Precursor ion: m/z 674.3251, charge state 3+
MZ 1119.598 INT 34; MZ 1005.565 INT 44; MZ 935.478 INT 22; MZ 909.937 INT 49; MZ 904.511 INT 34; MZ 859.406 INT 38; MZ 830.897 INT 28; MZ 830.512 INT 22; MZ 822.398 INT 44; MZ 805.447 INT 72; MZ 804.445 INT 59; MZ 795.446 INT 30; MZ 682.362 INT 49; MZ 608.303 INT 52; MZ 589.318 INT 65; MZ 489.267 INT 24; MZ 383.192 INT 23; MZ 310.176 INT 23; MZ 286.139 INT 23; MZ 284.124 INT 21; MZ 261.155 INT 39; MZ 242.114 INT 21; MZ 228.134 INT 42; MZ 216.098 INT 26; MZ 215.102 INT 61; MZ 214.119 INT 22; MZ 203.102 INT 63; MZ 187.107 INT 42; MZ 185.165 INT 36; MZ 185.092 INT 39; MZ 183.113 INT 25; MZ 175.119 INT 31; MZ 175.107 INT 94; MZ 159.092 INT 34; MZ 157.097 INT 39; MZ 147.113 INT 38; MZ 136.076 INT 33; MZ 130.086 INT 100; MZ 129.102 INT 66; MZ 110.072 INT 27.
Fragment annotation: 147.113 (y1 +K), 310.176 (y2 +Y), 608.303 (y5 +SPN), 822.398 (y7 +VD), 935.478 (y8 +I), 830.897 (y14(2+)), 859.406 (y15(2+) +G), 909.937 (y16(2+) +T), 203.102 (b2 +TT), 129.102 (y1-H2O), 130.086 (y1-NH3), 185.092 (b2-H2O), 286.139 (b3-H2O), 175.107 (a2), 187.107 (internal VD-CO), 215.102 (internal VD), 110.072 (imm(H)), 136.076 (imm(Y)), 159.092 (imm(W))
Sequences that fit:
  TTTGTWAETHIVDSPNYK (very likely, 90%)
Molecular formula: C89H133N23O31
Mass error: -0.2 ppm
Share of listed intensity explained: 54%
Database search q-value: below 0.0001
Precursor neutral mass: 2019.953 Da
Residues whose order the peaks leave open: T5-H10, V12-D13, S14-N16

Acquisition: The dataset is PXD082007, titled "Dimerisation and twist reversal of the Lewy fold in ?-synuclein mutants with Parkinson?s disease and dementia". Species of origin: Homo sapiens. Experimental condition: material: brain; extract: sarkosyl-insoluble fraction; clinical group: Parkinson's disease; method: label-free LC-MS/MS, Q Exactive Plus. Protein digestion was performed with trypsin. Fragmentation was carried out by HCD.